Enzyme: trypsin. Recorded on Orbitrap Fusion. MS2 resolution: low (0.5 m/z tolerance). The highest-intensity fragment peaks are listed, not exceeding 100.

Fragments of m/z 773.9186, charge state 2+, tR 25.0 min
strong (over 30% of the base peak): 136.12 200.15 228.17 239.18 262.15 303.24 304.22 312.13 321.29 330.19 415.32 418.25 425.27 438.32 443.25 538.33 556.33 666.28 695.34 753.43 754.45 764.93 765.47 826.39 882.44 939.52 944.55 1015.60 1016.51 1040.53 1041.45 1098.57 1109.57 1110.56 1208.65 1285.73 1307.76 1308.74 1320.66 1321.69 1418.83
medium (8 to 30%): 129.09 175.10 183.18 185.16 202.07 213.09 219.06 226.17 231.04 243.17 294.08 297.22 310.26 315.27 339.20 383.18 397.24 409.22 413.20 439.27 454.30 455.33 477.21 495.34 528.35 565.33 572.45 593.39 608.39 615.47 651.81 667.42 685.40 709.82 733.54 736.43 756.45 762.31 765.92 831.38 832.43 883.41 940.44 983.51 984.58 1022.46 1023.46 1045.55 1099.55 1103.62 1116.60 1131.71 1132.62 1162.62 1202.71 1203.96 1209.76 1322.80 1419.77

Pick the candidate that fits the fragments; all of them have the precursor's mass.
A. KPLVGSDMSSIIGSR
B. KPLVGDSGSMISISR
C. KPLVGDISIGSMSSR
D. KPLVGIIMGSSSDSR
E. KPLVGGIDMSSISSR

It is D, KPLVGIIMGSSSDSR.

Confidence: 99%
Interpreted peaks: y1 175.10, b2 226.17, y2 262.15, b3-H2O 321.29, b3 339.20, b4 438.32, b5 495.34, b6 608.39, y7 695.34, parent-H2O++ 764.93, y8 826.39, y9 939.52, y9 isotope 940.44, y11 1109.57, y11 isotope 1110.56, y12 1208.65, y12 isotope 1209.76, b13 1285.73, y13 1321.69, y13 isotope 1322.80, y14 1418.83, y14 isotope 1419.77